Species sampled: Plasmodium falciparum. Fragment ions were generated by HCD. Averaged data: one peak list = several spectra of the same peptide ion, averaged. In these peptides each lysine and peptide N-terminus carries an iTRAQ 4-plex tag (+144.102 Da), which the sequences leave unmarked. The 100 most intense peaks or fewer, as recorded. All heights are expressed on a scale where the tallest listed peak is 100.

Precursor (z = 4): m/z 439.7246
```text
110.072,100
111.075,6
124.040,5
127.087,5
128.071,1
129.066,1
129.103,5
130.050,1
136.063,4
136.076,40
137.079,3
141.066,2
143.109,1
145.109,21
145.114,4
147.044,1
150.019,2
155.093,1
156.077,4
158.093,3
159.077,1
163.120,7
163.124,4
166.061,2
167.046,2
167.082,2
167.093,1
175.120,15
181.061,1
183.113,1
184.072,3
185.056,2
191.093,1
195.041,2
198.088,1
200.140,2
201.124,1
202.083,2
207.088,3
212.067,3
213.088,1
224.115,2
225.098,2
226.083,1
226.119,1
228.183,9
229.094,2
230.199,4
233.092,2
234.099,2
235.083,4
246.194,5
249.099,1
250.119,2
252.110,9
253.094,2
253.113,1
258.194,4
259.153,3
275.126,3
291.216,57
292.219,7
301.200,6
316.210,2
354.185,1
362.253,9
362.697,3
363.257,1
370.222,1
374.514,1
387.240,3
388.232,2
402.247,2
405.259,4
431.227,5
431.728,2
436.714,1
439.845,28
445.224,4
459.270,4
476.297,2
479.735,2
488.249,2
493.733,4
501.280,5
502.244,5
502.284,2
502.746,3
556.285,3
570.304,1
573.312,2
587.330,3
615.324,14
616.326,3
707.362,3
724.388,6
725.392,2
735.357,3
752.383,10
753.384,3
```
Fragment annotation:
110.072: imm H
111.075: imm H 13C
136.076: imm Y
137.079: imm Y 13C
145.109: cleaved tag
224.115: NH-CO internal
229.094: NN internal
230.199: a1
252.110: NH internal
253.113: NH internal 13C
258.194: b1
275.126: HH internal
291.216: y1
292.219: y1 13C
362.253: y2
363.257: y2 13C
387.240: b2
436.714: b6-NH3^2
445.224: b6^2
459.270: y3-NH3
476.297: y3
493.733: b7-NH3^2
501.280: b3
502.244: b7^2
502.284: b3 13C
502.746: b7^2 13C
573.312: y4-NH3
587.330: a4
615.324: b4
616.326: b4 13C
724.388: a5
725.392: a5 13C
735.357: b5-NH3
752.383: b5
753.384: b5 13C
Putative IDs:
- IENNHHNYNNAK, 99%
Modifications: only the fixed ones; Elemental formula: C69[13C]6H114N24[15N]2O23; Monoisotopic mass: 1754.8692 Da; Intensity explained: 63%; Cleavages seen: 10 of 11